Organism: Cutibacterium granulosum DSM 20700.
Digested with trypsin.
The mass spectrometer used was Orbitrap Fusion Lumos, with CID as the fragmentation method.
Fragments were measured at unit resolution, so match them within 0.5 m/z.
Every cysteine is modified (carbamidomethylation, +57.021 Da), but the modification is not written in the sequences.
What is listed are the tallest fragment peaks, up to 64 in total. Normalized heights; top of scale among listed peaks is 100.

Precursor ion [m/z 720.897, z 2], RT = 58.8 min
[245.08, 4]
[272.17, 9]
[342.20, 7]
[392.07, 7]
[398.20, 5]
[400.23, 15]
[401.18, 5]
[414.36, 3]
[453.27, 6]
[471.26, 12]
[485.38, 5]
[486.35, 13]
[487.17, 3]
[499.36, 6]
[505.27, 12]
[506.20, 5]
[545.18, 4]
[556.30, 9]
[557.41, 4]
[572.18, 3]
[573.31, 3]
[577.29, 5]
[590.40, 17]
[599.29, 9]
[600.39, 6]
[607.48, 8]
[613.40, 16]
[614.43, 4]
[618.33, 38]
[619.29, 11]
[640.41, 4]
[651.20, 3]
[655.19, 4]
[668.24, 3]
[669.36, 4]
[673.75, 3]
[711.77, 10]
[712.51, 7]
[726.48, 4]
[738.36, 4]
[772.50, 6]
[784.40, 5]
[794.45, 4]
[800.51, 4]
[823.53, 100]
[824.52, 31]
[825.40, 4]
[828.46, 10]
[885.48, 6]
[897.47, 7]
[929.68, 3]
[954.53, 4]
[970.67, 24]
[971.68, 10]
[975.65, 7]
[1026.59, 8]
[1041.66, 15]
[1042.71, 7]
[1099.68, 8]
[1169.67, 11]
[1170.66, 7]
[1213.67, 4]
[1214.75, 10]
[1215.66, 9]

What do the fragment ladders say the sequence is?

From precursor m/z 720.897 and charge 2+, the neutral mass comes to 1439.779 Da.

The y series goes from the C-terminus, and its starting value is water plus a proton (19.018):
y2 272.17: +253.15 = perhaps P + R (order unknown)
y3 400.23: +128.06 = K/Q
y4 499.36: +99.13 = V
y5 556.30: +56.94 = G
y6 613.40: +57.10 = G
y7 726.48: +113.08 = L/I
y8 823.53: +97.05 = P
y9 970.67: +147.14 = F
y10 1099.68: +129.01 = E
y11 1214.75: +115.07 = D
From the last y ion up to MH+: 226.04 = perhaps E + P, or L/I + L/I (order unknown)

The b ladder begins at 1.007 (a proton) and is read from the N-terminus:
b ion 342.20: +341.19 = unidentified residues
b ion 471.26: +129.06 = E
b ion 618.33: +147.07 = F
b ion 828.46: +210.13 = perhaps L/I + P (order unknown)
b ion 885.48: +57.02 = G
b ion 1041.66: +156.18 = perhaps R, or G + V (order unknown)
b ion 1169.67: +128.01 = K/Q
Delta mass, final b ion to full peptide (MH+ minus water): 253.11 = perhaps P + R (order unknown)

Partial sequence: [226.04]DEFPLGGV(K/Q)[253.15]. Each L may be isoleucine.

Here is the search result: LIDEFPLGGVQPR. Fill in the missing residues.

Gap 226.04 -> LI (226.168)
Gap 253.15 -> PR (253.154)
The peptide's calculated mass is 1439.777 Da.

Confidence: very high, 99%
Fragment assignments: 272.17: y2, 342.20: b3, 400.23: y3, 401.18: y3 M+1, 453.27: b4-H2O, 471.26: b4, 499.36: y4, 556.30: y5, 590.40: a5, 613.40: y6, 614.43: y6 M+1, 618.33: b5, 619.29: b5 M+1, 711.77: precursor-H2O++, 726.48: y7, 800.51: a7, 823.53: y8, 824.52: y8 M+1, 828.46: b7, 885.48: b8, 970.67: y9, 971.68: y9 M+1, 1041.66: b10, 1042.71: b10 M+1, 1099.68: y10, 1169.67: b11, 1170.66: b11 M+1, 1214.75: y11, 1215.66: y11 M+1